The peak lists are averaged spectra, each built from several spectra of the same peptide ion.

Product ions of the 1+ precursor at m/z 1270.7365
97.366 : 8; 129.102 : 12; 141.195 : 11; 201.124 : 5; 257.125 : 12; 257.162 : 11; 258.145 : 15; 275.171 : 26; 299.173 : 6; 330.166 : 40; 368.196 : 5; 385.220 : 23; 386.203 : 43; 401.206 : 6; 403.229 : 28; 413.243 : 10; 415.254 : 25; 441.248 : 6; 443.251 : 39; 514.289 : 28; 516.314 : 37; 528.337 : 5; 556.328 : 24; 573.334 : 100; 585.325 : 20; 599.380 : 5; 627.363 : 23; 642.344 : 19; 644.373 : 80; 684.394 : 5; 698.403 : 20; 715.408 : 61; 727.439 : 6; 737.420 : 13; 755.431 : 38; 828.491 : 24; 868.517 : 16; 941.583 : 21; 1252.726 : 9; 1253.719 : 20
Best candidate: LTDILAAGLQQK - secure, 99%
Bonds covered: 8 of 11 | Source protein: Glycine dehydrogenase (decarboxylating) (gcvP, P33195) | Species: Escherichia coli | Stretches of unproven order: L1-D3, Q11-K12
Interpreted peaks:
97.366 : 8 (n/a); 129.102 : 12 (y(1)-H2O); 141.195 : 11 (n/a); 201.124 : 5 (n/a); 257.125 : 12 (internal-QQ); 257.162 : 11 (y(2)-H2O); 258.145 : 15 (n/a); 275.171 : 26 (y(2)); 299.173 : 6 (internal-GLQ); 330.166 : 40 (b(3)); 368.196 : 5 (n/a); 385.220 : 23 (y(3)-H2O); 386.203 : 43 (n/a); 401.206 : 6 (n/a); 403.229 : 28 (y(3)); 413.243 : 10 (internal-DILA); 415.254 : 25 (a(4)); 441.248 : 6 (n/a); 443.251 : 39 (b(4)); 514.289 : 28 (n/a); 516.314 : 37 (y(4)); 528.337 : 5 (a(5)); 556.328 : 24 (b(5)); 573.334 : 100 (y(5)); 585.325 : 20 (n/a); 599.380 : 5 (a(6)); 627.363 : 23 (b(6)); 642.344 : 19 (n/a); 644.373 : 80 (y(6)); 684.394 : 5 (n/a); 698.403 : 20 (b(7)); 715.408 : 61 (y(7)); 727.439 : 6 (a(8)); 737.420 : 13 (b(8)-H2O); 755.431 : 38 (b(8)); 828.491 : 24 (y(8)); 868.517 : 16 (b(9)); 941.583 : 21 (y(9)); 1252.726 : 9 (p-H2O); 1253.719 : 20 (p-NH3)

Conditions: The sample is from Escherichia coli. Fragmentation technique: HCD.